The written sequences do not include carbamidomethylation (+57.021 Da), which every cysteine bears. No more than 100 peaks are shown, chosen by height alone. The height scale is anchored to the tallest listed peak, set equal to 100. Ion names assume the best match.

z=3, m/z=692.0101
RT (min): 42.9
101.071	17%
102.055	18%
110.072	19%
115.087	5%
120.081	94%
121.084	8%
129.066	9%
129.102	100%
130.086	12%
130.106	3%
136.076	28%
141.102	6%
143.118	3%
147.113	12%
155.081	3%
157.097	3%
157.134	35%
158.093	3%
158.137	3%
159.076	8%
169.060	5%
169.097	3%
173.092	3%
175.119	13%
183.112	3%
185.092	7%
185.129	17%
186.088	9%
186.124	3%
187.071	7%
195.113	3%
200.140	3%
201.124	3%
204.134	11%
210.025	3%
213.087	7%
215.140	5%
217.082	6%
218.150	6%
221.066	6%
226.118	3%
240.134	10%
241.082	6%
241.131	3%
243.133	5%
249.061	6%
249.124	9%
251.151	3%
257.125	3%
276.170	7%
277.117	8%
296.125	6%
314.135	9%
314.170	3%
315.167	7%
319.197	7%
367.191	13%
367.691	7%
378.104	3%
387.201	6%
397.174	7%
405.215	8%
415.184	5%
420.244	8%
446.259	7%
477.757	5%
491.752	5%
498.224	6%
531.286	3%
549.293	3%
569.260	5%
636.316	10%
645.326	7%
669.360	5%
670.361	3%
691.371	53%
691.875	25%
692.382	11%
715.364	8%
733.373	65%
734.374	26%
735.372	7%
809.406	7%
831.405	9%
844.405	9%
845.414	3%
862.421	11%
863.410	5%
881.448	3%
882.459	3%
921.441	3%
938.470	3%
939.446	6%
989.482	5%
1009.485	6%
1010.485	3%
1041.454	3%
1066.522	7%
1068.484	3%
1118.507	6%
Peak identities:
  147.113 y1 +K
  218.150 y2 +A
  319.197 y3 +T
  420.244 y4 +T
  549.293 y5 +E
  636.316 y6 +S
  733.373 y7 +P
  367.191 y7^2
  862.421 y8 +E
  1009.485 y9 +F
  276.170 b2 +FK
  405.215 b3 +E
  809.406 b6 +KFE
  129.102 y1-H2O
  130.086 y1-NH3
  200.140 y2-H2O
  201.124 y2-NH3
  531.286 y5-H2O
  715.364 y7-H2O
  844.405 y8-H2O
  387.201 b3-H2O
  257.125 internal-AGQ
  296.125 internal-EPS-H2O
  314.135 internal-EPS
  415.184 internal-PSET
  101.071 immonium Q
  102.055 immonium E
  120.081 immonium F
  121.084 immonium F iso1
  130.106 y1-H2O iso1
  367.691 y7^2 iso1
  734.374 y7 iso1
  735.372 y7 iso2
  845.414 y8-H2O iso1
  1010.485 y9 iso1
Sequence: FKEKFEAGQFEPSETTAK
Reliability: confident
Theoretical neutral mass: 2073.0055 Da; Bond coverage: 12 of 17; Source protein: Cytochrome c oxidase assembly factor 6 homolog (COA6, Q5JTJ3); Protein positions: 107-124; Neutral mass: 2073.008 Da

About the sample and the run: The sample originates from Homo sapiens. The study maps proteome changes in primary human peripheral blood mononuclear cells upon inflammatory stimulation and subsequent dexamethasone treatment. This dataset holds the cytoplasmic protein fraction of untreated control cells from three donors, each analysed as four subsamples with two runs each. Conditions of this sample: material: peripheral blood mononuclear cells; treatment: untreated control; extract: cytoplasmic proteins; method: LC-MS/MS, Q Exactive. Enzyme: trypsin. Fragmentation type: HCD.